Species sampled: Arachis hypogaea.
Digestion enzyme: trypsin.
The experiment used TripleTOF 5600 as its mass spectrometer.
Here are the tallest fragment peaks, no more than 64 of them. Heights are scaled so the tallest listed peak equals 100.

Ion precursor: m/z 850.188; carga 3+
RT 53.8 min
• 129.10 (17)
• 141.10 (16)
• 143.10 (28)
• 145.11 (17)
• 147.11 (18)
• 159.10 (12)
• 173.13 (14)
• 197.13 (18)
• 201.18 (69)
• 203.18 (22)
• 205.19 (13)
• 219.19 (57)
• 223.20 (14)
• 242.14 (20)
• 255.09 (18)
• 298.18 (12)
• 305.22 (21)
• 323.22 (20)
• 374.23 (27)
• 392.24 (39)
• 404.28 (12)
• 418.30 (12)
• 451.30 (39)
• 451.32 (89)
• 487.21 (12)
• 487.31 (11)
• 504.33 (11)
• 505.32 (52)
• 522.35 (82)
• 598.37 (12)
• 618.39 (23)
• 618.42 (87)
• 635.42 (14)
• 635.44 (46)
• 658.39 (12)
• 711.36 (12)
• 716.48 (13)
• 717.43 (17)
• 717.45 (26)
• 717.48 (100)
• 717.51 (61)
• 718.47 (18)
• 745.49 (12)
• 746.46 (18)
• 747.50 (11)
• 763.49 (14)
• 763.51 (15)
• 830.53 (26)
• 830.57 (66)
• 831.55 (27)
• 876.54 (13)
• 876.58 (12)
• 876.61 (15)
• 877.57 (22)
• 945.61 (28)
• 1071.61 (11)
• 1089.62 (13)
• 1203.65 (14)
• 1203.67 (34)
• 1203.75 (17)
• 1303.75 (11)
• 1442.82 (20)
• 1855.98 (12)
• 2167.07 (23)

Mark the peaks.
y1+ at 451.32, y2+ at 522.35, y3+ at 635.44, y4+ at 763.51, y5+ at 876.58, b1+ at 392.24, b2+ at 505.32, b3+ at 618.42, b4+ at 717.48, b5+ at 830.57, b6+ at 945.61, b10+ at 1203.67, y4-H2O+ at 745.49, y4-NH3+ at 746.46, b2-H2O+ at 487.31, b13-H2O+ at 1442.82, whole tag at 305.22

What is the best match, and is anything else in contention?
(+304.21)-SILVLN(+0.98)GSGGVGTLVIQLAK(+304.21) - good, 95%

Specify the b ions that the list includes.
b1, b2, b3, b4, b5, b6 and b10.

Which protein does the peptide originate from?
Enoyl reductase (ER) domain-containing protein (Ahy_B03g062760, A0A444ZV87), residues 228 to 247; number of other genes with the same peptide: 1.